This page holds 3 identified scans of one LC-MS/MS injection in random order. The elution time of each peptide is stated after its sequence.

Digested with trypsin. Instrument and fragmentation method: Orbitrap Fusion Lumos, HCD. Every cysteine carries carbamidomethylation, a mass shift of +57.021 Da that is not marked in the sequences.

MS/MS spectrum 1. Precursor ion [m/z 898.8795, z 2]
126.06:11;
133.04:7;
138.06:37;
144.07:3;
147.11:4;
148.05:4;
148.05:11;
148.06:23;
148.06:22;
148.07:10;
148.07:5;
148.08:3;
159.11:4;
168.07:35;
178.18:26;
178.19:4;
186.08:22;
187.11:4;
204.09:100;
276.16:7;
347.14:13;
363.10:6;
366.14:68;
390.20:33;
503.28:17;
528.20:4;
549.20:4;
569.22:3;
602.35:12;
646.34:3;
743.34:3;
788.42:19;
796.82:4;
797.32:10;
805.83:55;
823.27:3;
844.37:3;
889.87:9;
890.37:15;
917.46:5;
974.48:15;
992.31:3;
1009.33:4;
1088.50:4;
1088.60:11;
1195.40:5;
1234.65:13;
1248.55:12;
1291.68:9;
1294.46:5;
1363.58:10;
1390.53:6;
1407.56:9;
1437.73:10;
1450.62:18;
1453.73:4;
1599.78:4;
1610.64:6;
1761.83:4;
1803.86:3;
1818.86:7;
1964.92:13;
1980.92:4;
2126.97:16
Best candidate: SVCSDCNGEGEVINEK
Confidence: confident, 99%
Assignments: 133.04 -> Imm-C(cam), 147.11 -> y1, 159.11 -> a2, 187.11 -> b2, 276.16 -> y2, 347.14 -> b3, 363.10 -> int CSD, 390.20 -> y3, 503.28 -> y4, 549.20 -> b5, 602.35 -> y5, 788.42 -> y7, 796.82 -> y14-H2O++, 797.32 -> y14-NH3++, 805.83 -> y14++, 823.27 -> b7, 889.87 -> precursor-H2O++, 890.37 -> precursor-NH3++, 917.46 -> y8, 974.48 -> y9, 992.31 -> b9-NH3, 1009.33 -> b9, 1195.40 -> b11, 1248.55 -> y11, 1294.46 -> b12, 1363.58 -> y12, 1390.53 -> b13-NH3, 1407.56 -> b13, 1450.62 -> y13, 1610.64 -> y14
Eluted at 39.6 min

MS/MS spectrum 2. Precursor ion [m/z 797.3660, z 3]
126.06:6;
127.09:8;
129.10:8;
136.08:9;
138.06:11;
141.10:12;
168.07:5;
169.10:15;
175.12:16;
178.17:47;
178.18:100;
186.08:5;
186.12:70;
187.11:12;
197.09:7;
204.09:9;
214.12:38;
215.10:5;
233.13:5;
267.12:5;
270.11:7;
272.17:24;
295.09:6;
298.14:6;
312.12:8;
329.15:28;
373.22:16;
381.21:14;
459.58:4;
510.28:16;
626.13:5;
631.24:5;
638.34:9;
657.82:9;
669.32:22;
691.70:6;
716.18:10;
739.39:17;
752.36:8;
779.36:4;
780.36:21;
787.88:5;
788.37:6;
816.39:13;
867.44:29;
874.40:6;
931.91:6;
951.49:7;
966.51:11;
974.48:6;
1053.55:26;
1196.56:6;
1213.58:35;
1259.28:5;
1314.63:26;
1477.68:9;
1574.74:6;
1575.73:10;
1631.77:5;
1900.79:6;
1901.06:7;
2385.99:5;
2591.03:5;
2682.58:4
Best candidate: NVDVTDDGPYTCSVQTQHTPR
Confidence: confident, 99%
Assignments: 136.08 -> Imm-Y, 169.10 -> int SV-H2O, 175.12 -> y1, 186.12 -> a2, 187.11 -> int SV, 197.09 -> b2-NH3, 214.12 -> b2, 215.10 -> int VD, 270.11 -> int DGP, 272.17 -> y2, 312.12 -> b3-NH3, 329.15 -> b3, 373.22 -> y3, 510.28 -> y4, 638.34 -> y5, 657.82 -> y11++, 739.39 -> y6, 779.36 -> y13-NH3++, 787.88 -> y13++, 788.37 -> y13++ iso1, 816.39 -> y14++, 867.44 -> y7, 966.51 -> y8, 1053.55 -> y9, 1213.58 -> y10, 1314.63 -> y11, 1477.68 -> y12, 1574.74 -> y13, 1575.73 -> y13 iso1, 1631.77 -> y14
Eluted at 46.8 min

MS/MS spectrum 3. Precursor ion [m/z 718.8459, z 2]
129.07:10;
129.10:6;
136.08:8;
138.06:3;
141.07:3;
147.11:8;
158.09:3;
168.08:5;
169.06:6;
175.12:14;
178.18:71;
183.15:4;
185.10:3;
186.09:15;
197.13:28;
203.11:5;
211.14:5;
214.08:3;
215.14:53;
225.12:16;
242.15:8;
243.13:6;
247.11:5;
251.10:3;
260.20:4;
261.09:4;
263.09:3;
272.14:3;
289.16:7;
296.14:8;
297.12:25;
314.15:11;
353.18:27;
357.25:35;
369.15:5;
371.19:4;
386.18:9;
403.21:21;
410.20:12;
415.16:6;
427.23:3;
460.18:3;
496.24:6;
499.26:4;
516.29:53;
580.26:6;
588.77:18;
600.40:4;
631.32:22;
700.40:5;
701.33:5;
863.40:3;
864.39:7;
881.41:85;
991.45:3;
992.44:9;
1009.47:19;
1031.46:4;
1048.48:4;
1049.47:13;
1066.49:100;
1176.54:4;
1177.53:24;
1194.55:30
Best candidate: EIQGQYSDINNR
Confidence: confident, 99%
Assignments: 136.08 -> Imm-Y, 158.09 -> y1-NH3, 175.12 -> y1, 186.09 -> int QG, 215.14 -> a2, 225.12 -> b2-H2O, 242.15 -> int IQ, 243.13 -> b2, 251.10 -> int YS, 272.14 -> y2-NH3, 289.16 -> y2, 314.15 -> int QGQ, 353.18 -> b3-H2O, 371.19 -> b3, 386.18 -> y3-NH3, 403.21 -> y3, 410.20 -> b4-H2O, 427.23 -> int IQGQ, 496.24 -> y8-H2O++, 499.26 -> y4-NH3, 516.29 -> y4, 588.77 -> y10-H2O++, 631.32 -> y5, 701.33 -> b6-H2O, 863.40 -> y7-H2O, 864.39 -> y7-NH3, 881.41 -> y7, 991.45 -> y8-H2O, 992.44 -> y8-NH3, 1009.47 -> y8, 1048.48 -> y9-H2O, 1049.47 -> y9-NH3, 1066.49 -> y9, 1176.54 -> y10-H2O, 1177.53 -> y10-NH3, 1194.55 -> y10
Eluted at 39.7 min